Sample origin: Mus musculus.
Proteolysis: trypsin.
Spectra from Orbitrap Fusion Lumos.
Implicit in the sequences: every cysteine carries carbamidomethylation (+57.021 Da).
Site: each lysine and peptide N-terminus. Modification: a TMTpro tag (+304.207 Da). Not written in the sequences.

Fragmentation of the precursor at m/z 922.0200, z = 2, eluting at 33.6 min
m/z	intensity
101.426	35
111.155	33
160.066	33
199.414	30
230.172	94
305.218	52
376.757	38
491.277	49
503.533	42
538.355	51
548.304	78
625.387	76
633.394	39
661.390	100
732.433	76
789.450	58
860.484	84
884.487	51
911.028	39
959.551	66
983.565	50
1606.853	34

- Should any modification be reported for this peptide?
  No, there is none to report.

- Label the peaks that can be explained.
  * 305.218 = cleaved tag
* 491.277 = b2
* 538.355 = y2
* 548.304 = b3
* 625.387 = y3
* 633.394 = a4
* 661.390 = b4
* 732.433 = b5
* 789.450 = b6
* 860.484 = b7
* 884.487 = y5
* 959.551 = b8
* 983.565 = y6

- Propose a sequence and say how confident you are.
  {"GEGIAGAVCVSSK": "very strong"}